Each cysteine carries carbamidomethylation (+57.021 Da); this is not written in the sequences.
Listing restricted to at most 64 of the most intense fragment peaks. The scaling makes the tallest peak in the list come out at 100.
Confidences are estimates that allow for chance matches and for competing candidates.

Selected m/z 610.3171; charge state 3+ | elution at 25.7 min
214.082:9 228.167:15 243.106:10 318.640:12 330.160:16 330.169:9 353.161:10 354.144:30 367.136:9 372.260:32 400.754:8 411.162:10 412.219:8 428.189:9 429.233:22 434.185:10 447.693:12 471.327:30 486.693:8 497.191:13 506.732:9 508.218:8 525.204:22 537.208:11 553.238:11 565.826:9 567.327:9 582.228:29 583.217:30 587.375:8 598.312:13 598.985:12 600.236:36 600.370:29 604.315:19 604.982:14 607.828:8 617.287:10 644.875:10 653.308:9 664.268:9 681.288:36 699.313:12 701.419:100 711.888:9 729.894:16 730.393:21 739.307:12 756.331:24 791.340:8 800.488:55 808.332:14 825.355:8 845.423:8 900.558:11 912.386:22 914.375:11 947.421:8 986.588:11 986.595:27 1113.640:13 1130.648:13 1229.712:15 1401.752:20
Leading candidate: QGGQGN[+0.9840]GVGSSVVTEVKPK
Match confidence: 90%
Runners-up: none in contention
Formula: C76H129N23O29
Calculated monoisotopic mass: 1827.9327 Da
Error: -1.7 ppm
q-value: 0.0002
Source protein: ATP-dependent Clp protease adapter protein ClpS (clpS, B8GZM8)
Location: 6-24
Protein's organism: Caulobacter vibrioides
Precursor neutral mass: 1827.929 Da
Residues whose order the peaks leave open: Q1-G3, N6-G7, S11-V12, K17-K19
Fragment ions:
214.082 9 unassigned
228.167 15 unassigned
243.106 10 b3
318.640 12 unassigned
330.160 16 unassigned
330.169 9 internal VTE
353.161 10 b4-H2O
354.144 30 b4-NH3
367.136 9 unassigned
372.260 32 y3
400.754 8 y7++
411.162 10 b5-NH3
412.219 8 unassigned
428.189 9 b5
429.233 22 internal VVTE
434.185 10 unassigned
447.693 12 unassigned
471.327 30 y4
486.693 8 unassigned
497.191 13 unassigned
506.732 9 unassigned
508.218 8 unassigned
525.204 22 b6-H2O
537.208 11 unassigned
553.238 11 unassigned
565.826 9 y11++
567.327 9 unassigned
582.228 29 b7-H2O
583.217 30 b7-NH3
587.375 8 unassigned
598.312 13 unassigned
598.985 12 unassigned
600.236 36 b7
600.370 29 y5
604.315 19 parent-H2O+++
604.982 14 unassigned
607.828 8 unassigned
617.287 10 unassigned
644.875 10 unassigned
653.308 9 unassigned
664.268 9 unassigned
681.288 36 b8-H2O
699.313 12 b8
701.419 100 y6
711.888 9 unassigned
729.894 16 y15++
730.393 21 y15++ iso1
739.307 12 b9-NH3
756.331 24 b9
791.340 8 unassigned
800.488 55 y7
808.332 14 unassigned
825.355 8 b10-H2O
845.423 8 unassigned
900.558 11 unassigned
912.386 22 b11-H2O
914.375 11 unassigned
947.421 8 unassigned
986.588 11 y9
986.595 27 unassigned
1113.640 13 unassigned
1130.648 13 y11
1229.712 15 y12
1401.752 20 y14

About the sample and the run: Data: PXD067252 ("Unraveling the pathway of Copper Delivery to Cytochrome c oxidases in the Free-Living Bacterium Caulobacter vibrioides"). Sample origin: Caulobacter vibrioides NA1000. Proteolysis: trypsin. Instrument: timsTOF Pro.